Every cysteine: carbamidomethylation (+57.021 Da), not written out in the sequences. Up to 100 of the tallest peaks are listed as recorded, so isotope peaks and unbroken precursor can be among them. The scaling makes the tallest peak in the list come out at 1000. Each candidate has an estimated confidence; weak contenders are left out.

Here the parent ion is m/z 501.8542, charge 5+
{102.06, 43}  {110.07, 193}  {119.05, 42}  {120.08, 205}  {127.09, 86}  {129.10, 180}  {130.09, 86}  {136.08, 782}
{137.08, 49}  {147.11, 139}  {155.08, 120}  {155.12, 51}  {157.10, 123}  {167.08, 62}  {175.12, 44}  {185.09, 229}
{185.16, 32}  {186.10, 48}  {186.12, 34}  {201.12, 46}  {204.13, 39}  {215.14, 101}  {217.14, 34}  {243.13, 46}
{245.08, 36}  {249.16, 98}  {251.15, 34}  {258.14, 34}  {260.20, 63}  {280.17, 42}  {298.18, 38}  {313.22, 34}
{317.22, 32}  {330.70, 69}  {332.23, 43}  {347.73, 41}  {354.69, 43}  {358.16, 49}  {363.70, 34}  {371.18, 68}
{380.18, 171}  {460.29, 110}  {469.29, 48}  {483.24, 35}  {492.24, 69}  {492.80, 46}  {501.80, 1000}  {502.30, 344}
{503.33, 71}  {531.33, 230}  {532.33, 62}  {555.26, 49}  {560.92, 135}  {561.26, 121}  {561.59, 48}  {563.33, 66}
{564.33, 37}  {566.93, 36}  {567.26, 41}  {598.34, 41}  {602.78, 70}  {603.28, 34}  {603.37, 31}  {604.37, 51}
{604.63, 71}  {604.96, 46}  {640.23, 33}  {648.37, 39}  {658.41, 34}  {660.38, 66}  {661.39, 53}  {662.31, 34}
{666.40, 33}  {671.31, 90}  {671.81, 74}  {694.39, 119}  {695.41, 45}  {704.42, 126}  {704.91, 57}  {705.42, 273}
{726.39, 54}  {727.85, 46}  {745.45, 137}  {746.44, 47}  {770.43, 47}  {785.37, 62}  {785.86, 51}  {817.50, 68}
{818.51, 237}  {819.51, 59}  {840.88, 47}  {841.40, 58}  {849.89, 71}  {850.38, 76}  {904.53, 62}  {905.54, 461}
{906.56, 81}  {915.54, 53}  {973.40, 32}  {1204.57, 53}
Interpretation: KLAFAYLEDLHSEFDEQHGKK, 99%
PTMs: none; Chemical formula: C114H169N29O35; Calculated mass: 2504.2336 Da; Precursor mass error: +0.4 ppm; Backbone bonds with an ion: 13 of 20; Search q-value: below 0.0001; Protein match: Vesicle-trafficking protein SEC22b (Sec22b, O08547); Location: 82-102
Annotated peaks: [(102.06, "imm(E)"), (110.07, "imm(H)"), (120.08, "imm(F)"), (129.10, "y1-H2O"), (130.09, "y1-NH3"), (136.08, "imm(Y)"), (137.08, "imm(Y) M+1"), (147.11, "y1"), (313.22, "b3"), (332.23, "y3"), (354.69, "y6-H2O^2+"), (358.16, "int. LED"), (363.70, "y6^2+"), (460.29, "b4"), (469.29, "y4"), (503.33, "a5"), (531.33, "b5"), (532.33, "b5 M+1"), (566.93, "y14^3+"), (567.26, "y14^3+ M+1"), (602.78, "y10^2+"), (603.28, "y10^2+ M+1"), (604.63, "y15^3+"), (604.96, "y15^3+ M+1"), (662.31, "y11-H2O^2+"), (666.40, "a6"), (671.31, "y11^2+"), (671.81, "y11^2+ M+1"), (694.39, "b6"), (726.39, "y6"), (727.85, "y12^2+"), (785.37, "y13^2+"), (840.88, "y14-H2O^2+"), (849.89, "y14^2+"), (850.38, "y14^2+ M+1"), (1204.57, "y10")]

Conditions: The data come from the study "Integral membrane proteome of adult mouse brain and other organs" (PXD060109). The material is from Mus musculus. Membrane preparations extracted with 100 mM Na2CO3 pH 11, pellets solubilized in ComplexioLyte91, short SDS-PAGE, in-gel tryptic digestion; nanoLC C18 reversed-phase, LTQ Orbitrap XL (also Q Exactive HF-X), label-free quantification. Sample details: genotype: wild type; material: bladder; extract: integral membrane fraction (carbonate-extracted); time: adult. The peptides come from proteins digested with trypsin.